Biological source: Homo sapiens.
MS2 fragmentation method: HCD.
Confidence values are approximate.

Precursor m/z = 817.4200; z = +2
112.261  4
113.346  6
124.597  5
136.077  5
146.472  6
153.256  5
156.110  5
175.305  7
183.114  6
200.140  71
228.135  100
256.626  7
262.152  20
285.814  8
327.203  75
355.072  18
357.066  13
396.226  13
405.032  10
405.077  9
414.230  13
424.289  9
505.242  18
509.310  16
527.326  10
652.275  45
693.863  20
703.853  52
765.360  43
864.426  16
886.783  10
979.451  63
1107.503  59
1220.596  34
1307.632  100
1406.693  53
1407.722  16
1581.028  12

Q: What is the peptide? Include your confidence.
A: NIVSLQDVLM[Oxidation]QDSR 90%

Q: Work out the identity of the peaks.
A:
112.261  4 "?"
113.346  6 "?"
124.597  5 "?"
136.077  5 "?"
146.472  6 "?"
153.256  5 "?"
156.110  5 "?"
175.305  7 "?"
183.114  6 "?"
200.140  71 "a(2)"
228.135  100 "b(2)"
256.626  7 "?"
262.152  20 "y(2)"
285.814  8 "?"
327.203  75 "b(3)"
355.072  18 "?"
357.066  13 "?"
396.226  13 "b(4)-H2O"
405.032  10 "?"
405.077  9 "?"
414.230  13 "?"
424.289  9 "?"
505.242  18 "y(4)"
509.310  16 "b(5)-H2O"
527.326  10 "b(5)"
652.275  45 "y(5)"
693.863  20 "?"
703.853  52 "y(12)++"
765.360  43 "y(6)"
864.426  16 "y(7)"
886.783  10 "?"
979.451  63 "y(8)"
1107.503  59 "y(9)"
1220.596  34 "y(10)"
1307.632  100 "y(11)"
1406.693  53 "y(12)"
1407.722  16 "?"
1581.028  12 "?"

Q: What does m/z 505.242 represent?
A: mz=505.242; ion=y(4); description=the last 4 residues (QDSR), charge 1+

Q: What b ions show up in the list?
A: b2, b3 and b5.

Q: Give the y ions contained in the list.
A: y2, y4, y5, y6, y7, y8, y9, y10, y11 and y12.